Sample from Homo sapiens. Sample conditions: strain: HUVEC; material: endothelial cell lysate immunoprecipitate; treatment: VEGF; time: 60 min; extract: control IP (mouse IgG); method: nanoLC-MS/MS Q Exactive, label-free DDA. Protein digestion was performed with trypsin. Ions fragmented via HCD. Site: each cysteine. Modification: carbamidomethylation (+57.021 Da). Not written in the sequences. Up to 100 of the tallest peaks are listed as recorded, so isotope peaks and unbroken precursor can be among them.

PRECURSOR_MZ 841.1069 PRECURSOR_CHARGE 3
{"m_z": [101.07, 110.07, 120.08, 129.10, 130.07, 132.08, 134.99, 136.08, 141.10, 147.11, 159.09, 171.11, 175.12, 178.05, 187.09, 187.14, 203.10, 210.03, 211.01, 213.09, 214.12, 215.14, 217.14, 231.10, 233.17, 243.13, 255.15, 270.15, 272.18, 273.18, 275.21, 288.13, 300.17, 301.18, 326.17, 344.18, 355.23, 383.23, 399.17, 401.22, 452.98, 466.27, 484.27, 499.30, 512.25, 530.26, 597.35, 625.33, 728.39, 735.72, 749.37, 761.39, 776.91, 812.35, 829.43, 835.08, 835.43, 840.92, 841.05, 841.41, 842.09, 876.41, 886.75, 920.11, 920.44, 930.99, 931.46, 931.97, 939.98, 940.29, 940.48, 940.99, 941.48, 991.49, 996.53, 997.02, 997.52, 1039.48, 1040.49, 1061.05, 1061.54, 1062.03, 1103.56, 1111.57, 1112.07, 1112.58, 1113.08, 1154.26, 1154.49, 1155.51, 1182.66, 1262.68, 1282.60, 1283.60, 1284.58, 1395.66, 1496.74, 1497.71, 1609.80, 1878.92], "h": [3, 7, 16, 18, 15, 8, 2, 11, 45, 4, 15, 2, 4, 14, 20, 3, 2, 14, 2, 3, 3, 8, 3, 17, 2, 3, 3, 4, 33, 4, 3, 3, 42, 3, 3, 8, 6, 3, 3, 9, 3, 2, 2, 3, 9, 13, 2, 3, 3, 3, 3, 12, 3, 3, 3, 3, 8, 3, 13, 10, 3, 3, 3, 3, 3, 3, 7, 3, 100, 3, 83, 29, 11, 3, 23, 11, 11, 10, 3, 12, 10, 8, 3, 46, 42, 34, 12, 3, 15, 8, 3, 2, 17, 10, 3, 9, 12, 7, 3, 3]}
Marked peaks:
175.12: y1
761.39: y7
876.41: y8
1039.48: y9
1154.49: y10
1282.60: y11
1395.66: y12
1496.74: y13
1609.80: y14
939.98: y17++
996.53: y18++
1061.05: y19++
1111.57: y20++
300.17: b2
401.22: b3
530.26: b4
930.99: y17-H2O++
931.46: y17-NH3++
512.25: b4-H2O
625.33: b5-H2O
272.18: a2
835.43: prec-NH3+++
187.14: int IT-CO
203.10: int TE-CO
213.09: int TE-H2O
215.14: int IT
231.10: int TE
243.13: int EI
270.15: int PTA
288.13: int WT
326.17: int TEI-H2O
344.18: int TEI
383.23: int IPTA
136.08: Y immonium
159.09: W immonium
273.18: a2 isotope
301.18: b2 isotope
931.97: y17-NH3++ isotope
940.48: y17++ isotope
940.99: y17++ 2nd isotope
1040.49: y9 isotope
1112.07: y20++ isotope
1112.58: y20++ 2nd isotope
1113.08: y20++ 3rd isotope
1283.60: y11 isotope
Likeliest peptide: LWTEIPTAITIKDYDSNLNASR, 0.99
Elemental formula: C112H177N29O37 | Calculated mass: 2520.2860 Da | Precursor error: +5.1 ppm | Matched intensity: 66% | Cleavages seen: 13 of 21 | Protein match: Inositol 1,4,5-trisphosphate-gated calcium channel ITPR3 (ITPR3, Q14573) | Observed mass: 2520.299 Da